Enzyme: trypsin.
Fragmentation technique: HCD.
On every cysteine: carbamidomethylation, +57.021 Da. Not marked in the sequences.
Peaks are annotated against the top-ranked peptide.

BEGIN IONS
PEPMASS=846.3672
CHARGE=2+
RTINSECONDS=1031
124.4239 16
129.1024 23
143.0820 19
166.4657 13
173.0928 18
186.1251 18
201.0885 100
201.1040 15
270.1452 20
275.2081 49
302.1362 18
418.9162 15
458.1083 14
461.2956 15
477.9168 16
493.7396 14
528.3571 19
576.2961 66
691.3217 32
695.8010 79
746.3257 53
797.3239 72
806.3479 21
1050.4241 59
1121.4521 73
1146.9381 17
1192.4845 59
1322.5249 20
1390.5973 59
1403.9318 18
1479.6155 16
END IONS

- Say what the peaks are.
  * 129.1024 = y1-18
* 143.0820 = int. AA
* 173.0928 = a2
* 201.0885 = b2
* 270.1452 = int. PTA
* 275.2081 = y2
* 302.1362 = b3
* 576.2961 = y5
* 691.3217 = y6
* 695.8010 = y13(2+)
* 746.3257 = y14(2+)
* 806.3479 = y7
* 1050.4241 = y9
* 1121.4521 = y10
* 1192.4845 = y11
* 1390.5973 = y13

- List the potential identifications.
  AETPTAAEDDN(+0.98)EGDKK
Certainty: 99%

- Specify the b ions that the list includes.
  b2 and b3.

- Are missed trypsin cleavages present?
  The peptide has 1, after K15.

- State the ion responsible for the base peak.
  The peak at m/z 201.0885 comes from b2, that is, the first 2 residues (AE), charge 1+.

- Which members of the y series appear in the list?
  y2, y5, y6, y7, y9, y10, y11, y13 and y14.